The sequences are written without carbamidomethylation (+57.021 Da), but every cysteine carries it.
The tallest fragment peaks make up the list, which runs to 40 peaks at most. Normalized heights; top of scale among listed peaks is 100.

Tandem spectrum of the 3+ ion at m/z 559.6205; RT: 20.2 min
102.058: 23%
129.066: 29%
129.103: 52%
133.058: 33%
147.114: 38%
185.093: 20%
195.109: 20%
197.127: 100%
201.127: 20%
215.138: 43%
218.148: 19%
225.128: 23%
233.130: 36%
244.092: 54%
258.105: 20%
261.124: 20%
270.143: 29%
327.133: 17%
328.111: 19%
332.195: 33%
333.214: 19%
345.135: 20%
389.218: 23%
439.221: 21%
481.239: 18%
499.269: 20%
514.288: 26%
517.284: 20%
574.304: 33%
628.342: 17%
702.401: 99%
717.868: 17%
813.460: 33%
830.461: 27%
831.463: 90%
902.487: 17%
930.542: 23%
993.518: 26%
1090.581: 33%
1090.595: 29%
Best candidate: EIDQTPYKQEINAK (prob. 99%)
Mods: none; Molecular formula: C73H117N19O26; Monoisotopic mass: 1675.8417 Da; Precursor mass error: -1.2 ppm; Matched intensity: 30%; Backbone bonds with an ion: 7 of 13; Protein: Aldehyde oxidase 1 (AOX1, P80456); Organism: Oryctolagus cuniculus
Fragment ions:
102.058: 23% "none"
129.066: 29% "none"
129.103: 52% "y1-H2O"
133.058: 33% "none"
147.114: 38% "y1"
185.093: 20% "none"
195.109: 20% "none"
197.127: 100% "none"
201.127: 20% "y2-NH3"
215.138: 43% "a2"
218.148: 19% "y2"
225.128: 23% "b2-H2O"
233.130: 36% "none"
244.092: 54% "none"
258.105: 20% "none"
261.124: 20% "none"
270.143: 29% "none"
327.133: 17% "none"
328.111: 19% "none"
332.195: 33% "y3"
333.214: 19% "none"
345.135: 20% "none"
389.218: 23% "internal-PYK"
439.221: 21% "none"
481.239: 18% "none"
499.269: 20% "none"
514.288: 26% "none"
517.284: 20% "none"
574.304: 33% "none"
628.342: 17% "none"
702.401: 99% "none"
717.868: 17% "y12++"
813.460: 33% "y7-NH3"
830.461: 27% "y7"
831.463: 90% "none"
902.487: 17% "none"
930.542: 23% "none"
993.518: 26% "y8"
1090.581: 33% "none"
1090.595: 29% "y9"

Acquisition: Organism: Oryctolagus cuniculus cuniculus. The sample: strain: paternal line R; material: spermatozoa. Proteolysis was carried out with trypsin. Measured on TripleTOF 5600.